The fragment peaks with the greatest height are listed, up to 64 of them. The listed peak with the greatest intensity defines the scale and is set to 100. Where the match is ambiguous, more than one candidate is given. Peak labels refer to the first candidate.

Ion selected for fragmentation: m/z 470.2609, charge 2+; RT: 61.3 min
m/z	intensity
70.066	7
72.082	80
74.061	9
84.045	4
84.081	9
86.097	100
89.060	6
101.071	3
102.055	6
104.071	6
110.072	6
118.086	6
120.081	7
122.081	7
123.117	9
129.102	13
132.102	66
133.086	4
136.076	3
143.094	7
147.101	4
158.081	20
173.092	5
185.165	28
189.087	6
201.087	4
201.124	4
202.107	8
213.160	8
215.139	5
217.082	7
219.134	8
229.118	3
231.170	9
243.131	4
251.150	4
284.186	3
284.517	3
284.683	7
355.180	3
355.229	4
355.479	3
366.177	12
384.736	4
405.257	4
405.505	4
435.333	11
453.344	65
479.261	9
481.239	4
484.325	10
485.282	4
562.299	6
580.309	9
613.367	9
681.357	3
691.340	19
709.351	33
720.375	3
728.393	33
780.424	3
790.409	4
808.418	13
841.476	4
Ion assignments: 72.082 imm(V), 74.061 imm(T), 84.045 imm(E-H2O), 86.097 imm(L/I), 102.055 imm(E), 110.072 imm(H), 132.102 y1, 201.124 a2, 213.160 y2-H2O, 215.139 LT internal, 229.118 b2, 231.170 y2, 251.150 HL internal, 355.180 b6++, 366.177 b3, 479.261 b4, 481.239 EHLT internal, 562.299 b5-H2O, 580.309 b5, 681.357 a6, 691.340 b6-H2O, 709.351 b6, 780.424 a7, 790.409 b7-H2O, 808.418 b7
First choice: VEHLTEVL (98%)
PTMs: none
Calculated monoisotopic mass: 938.5073 Da
Error: -0.1 ppm
Backbone bonds with an ion: 6 of 7
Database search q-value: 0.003
Protein match: Coiled-coil domain-containing protein 138 (CCDC138, Q96M89)
Species: Homo sapiens
Observed mass: 938.507 Da
Residues the ladder does not order: V1-E2

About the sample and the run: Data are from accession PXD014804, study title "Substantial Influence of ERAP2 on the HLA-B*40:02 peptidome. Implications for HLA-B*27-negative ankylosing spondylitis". Species sampled: Homo sapiens. Sample conditions: strain: HMy2.C1R transfected with HLA-B*40:02; material: B lymphoblastoid cells; extract: HLA class I-bound peptides (W6/32 immunoaffinity, acid elution). The peptides went into the measurement without being digested by a protease. Instrument used: Q Exactive. Fragmentation used: HCD.